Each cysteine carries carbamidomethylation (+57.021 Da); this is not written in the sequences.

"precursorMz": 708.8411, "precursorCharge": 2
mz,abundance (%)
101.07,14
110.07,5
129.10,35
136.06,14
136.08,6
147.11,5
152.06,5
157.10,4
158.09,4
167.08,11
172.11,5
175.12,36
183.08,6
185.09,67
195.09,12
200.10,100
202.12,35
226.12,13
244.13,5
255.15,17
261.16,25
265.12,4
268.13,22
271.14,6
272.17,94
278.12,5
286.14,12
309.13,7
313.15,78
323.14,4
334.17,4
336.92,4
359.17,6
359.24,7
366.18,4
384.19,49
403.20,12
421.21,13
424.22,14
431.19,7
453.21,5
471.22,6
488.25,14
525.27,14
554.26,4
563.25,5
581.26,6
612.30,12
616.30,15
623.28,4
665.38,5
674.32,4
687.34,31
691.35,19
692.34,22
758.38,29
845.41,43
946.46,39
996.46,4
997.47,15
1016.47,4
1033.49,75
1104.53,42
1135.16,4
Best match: [+42.0106]-AAQASTSAAQSEPR - very strong, 99%
Formula: C56H93N19O24
Calculated monoisotopic mass: 1415.6641 Da
Precursor error: +2.5 ppm
Explained intensity: 66%
Backbone bonds with an ion: 12 of 13
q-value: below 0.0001
Source protein: type I protein arginine methyltransferase (prm-3, Q1K5I1)
Protein positions: 2-15
Neutral mass: 1415.668 Da
Explained peaks:
101.07: Q immonium
157.10: a2
158.09: y1-NH3
167.08: b2-H2O
172.11: int AQ-CO
175.12: y1
185.09: b2
200.10: int AQ
255.15: y2-NH3
271.14: int AQA
272.17: y2
313.15: b3
366.18: b4-H2O
384.19: b4
453.21: b5-H2O
471.22: b5
488.25: y4
554.26: b6-H2O
616.30: y5
687.34: y6
758.38: y7
845.41: y8
946.46: y9
1016.47: b11
1033.49: y10
1104.53: y11

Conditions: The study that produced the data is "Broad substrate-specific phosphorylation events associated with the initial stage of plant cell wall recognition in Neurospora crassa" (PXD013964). The sample is from Neurospora crassa. Sample details: strain: FGSC 2489; genotype: wild type; medium: Vogel's salts, pre-grown on 2% sucrose; treatment: cellobiose; dose: 0.5%; time: 2 minute. The digest was prepared with trypsin. The mass spectrometer used for acquisition was Q Exactive.